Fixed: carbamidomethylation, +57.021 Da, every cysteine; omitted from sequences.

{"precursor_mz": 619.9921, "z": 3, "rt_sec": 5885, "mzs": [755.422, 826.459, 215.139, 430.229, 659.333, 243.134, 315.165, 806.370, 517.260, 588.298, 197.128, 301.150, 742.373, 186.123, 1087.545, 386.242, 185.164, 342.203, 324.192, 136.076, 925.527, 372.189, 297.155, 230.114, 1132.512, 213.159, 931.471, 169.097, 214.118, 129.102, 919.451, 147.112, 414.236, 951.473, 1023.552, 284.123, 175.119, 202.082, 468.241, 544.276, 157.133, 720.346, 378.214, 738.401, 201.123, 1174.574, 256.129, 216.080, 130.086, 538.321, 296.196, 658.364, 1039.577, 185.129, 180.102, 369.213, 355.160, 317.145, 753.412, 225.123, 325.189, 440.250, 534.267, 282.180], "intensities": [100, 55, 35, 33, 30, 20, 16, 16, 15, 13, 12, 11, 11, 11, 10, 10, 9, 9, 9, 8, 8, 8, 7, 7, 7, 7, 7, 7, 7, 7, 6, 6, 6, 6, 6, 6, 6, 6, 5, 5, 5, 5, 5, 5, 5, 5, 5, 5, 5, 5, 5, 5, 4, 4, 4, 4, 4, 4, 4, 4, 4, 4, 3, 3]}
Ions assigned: 147.112 -> y1 +K | 430.229 -> y4 +PGE | 517.260 -> y5 +S | 588.298 -> y6 +A | 659.333 -> y7 +A | 806.370 -> y8 +M(ox) | 919.451 -> y9 +L | 1087.545 -> y11 +PA | 544.276 -> y11^2+ | 1174.574 -> y12 +S | 243.134 -> b2 +EI | 342.203 -> b3 +V | 129.102 -> y1-H2O | 130.086 -> y1-NH3 | 315.165 -> y3-H2O | 742.373 -> y8-CH4SO | 1023.552 -> y11-CH4SO | 225.123 -> b2-H2O | 324.192 -> b3-H2O | 538.321 -> b5-H2O | 753.412 -> b7-H2O | 215.139 -> a2 | 230.114 -> internal-AAS | 256.129 -> internal-SPA | 282.180 -> internal-PAL | 284.123 -> internal-PGE | 317.145 -> internal-TQS | 369.213 -> internal-SPAL
Likeliest peptide: EIVLTQSPALM(ox)AASPGEK
Est. probability: 99%
Alternative assignments: nothing close
Modified residues: oxidation on M11; Formula: C80H136N20O28S; Calculated monoisotopic mass: 1856.9554 Da; Precursor error: -0.5 ppm; Share of listed intensity explained: 45%; Bonds covered: 11 of 17; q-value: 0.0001; Protein match: Immunoglobulin kappa variable 4-53 (Igkv4-53, A0A0G2JFC6); Protein positions: 23-40; Taxon: Mus musculus; Order taken from the database: E1-I2, L4-Q6, P8-A9, P15-E17
Another precursor seems to contribute: LSNVAPPCILR (2+, m/z 620.35): 175.119 -> y1 | 201.123 -> b2 | 414.236 -> b4 | 755.422 -> y6 | 826.459 -> y7 | 925.527 -> y8

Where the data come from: This one is from Mus musculus. Cleaved with trypsin. Spectrometer: Q Exactive Plus.